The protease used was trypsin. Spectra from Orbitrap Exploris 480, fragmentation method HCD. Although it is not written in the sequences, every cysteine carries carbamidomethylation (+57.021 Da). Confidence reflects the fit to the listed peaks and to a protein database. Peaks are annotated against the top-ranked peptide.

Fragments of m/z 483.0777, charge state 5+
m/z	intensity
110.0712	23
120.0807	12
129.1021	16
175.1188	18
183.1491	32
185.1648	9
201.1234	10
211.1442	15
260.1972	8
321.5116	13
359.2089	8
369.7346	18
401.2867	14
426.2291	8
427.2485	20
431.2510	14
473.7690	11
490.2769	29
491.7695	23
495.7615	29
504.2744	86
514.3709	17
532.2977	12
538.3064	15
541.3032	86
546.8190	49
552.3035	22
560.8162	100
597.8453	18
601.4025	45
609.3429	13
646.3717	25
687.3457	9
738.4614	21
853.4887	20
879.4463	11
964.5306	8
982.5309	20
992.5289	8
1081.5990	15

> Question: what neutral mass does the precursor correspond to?
In daltons, 2410.352, from (m/z − 1.00728) × 5.

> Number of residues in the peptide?
Peptide length = 20 residues.

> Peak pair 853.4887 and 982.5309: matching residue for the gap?
Spacing 129.0422 -> glutamate (E), residue mass 129.0426.

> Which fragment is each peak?
y(1)	175.12
y(3)	401.29
y(4)	514.37
y(5)	601.40
y(6)	738.46
y(6)++	369.73
y(7)	853.49
y(7)++	427.25
y(8)	982.53
y(8)++	491.77
y(9)	1081.60
y(9)++	541.30
y(10)++	597.85
y(11)++	646.37
y(11)+++	431.25
b(8)++	504.27
b(9)++	560.82
b(10)++	609.34
y(9)-H2O++	532.30
b(8)-NH3++	495.76
b(9)-NH3++	552.30
int. IP-CO	183.15
int. SI	201.12
int. IP	211.14
imm(H)	110.07

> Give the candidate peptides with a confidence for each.
KPVHERPYIPIVEDHSIIIR (confident)

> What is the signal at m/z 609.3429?
At m/z 609.3429: b(10)++, corresponding to the first 10 residues (KPVHERPYIP), charge 2+.

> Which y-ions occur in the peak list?
y1, y3, y4, y5, y6, y7, y8, y9, y10 and y11.

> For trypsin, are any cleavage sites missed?
No.